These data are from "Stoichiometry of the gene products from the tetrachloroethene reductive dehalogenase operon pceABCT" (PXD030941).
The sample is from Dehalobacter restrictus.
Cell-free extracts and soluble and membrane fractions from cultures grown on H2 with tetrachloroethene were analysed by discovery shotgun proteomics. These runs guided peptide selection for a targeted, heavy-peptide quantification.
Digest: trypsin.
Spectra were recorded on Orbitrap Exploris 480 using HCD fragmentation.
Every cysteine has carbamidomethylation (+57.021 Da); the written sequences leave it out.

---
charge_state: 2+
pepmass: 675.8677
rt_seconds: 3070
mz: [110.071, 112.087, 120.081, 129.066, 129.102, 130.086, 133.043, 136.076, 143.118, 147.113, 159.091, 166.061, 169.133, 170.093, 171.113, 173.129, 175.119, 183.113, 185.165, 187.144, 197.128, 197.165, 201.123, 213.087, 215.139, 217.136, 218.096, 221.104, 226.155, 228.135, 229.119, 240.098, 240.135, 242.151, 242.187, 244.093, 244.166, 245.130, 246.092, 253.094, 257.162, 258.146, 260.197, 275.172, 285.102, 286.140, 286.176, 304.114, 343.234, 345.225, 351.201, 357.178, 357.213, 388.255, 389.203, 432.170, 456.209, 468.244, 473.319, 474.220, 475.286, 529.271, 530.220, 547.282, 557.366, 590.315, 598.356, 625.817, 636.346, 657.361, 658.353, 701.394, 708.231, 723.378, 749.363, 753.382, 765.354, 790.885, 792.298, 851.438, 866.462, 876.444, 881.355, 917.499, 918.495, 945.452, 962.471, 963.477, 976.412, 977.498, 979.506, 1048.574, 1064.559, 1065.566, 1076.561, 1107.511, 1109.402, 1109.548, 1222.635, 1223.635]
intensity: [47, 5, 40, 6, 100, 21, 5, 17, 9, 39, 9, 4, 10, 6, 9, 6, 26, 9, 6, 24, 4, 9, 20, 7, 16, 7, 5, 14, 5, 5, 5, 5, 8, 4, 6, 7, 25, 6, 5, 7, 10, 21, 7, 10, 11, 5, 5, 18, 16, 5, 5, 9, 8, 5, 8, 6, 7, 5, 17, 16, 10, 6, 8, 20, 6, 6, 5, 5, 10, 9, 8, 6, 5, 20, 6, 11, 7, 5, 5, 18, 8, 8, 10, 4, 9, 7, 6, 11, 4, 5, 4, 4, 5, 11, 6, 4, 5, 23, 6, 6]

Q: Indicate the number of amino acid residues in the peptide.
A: 11 residues.

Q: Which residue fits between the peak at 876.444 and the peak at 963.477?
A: Difference 87.033, in line with serine (S) (residue mass 87.032).

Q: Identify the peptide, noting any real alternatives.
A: {"KIDQLYDSLQK": 0.99}

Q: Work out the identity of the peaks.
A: y1-H2O at 129.102, y1-NH3 at 130.086, Y immonium at 136.076, y1 at 147.113, b2 at 242.187, y2-H2O at 257.162, y2-NH3 at 258.146, y2 at 275.172, internal IDQ at 357.178, b3 at 357.213, y3 at 388.255, b4-NH3 at 468.244, y4 at 475.286, y5 at 590.315, b5 at 598.356, y6 at 753.382, y7 at 866.462, b7 at 876.444, b8 at 963.477, y8-NH3 at 977.498, a9 at 1048.574, b9 at 1076.561, y9 at 1109.548, y10 at 1222.635, y10 13C at 1223.635

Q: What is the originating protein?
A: tRNA 2-selenouridine(34) synthase MnmH (mnmH, A0A857DIU8), residues 280 to 290.

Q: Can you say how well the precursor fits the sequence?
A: The error is +1.3 ppm relative to the theoretical m/z of 675.8668.

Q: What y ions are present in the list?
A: y1, y2, y3, y4, y5, y6, y7, y9 and y10.

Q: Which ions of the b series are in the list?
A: b2, b3, b5, b7, b8 and b9.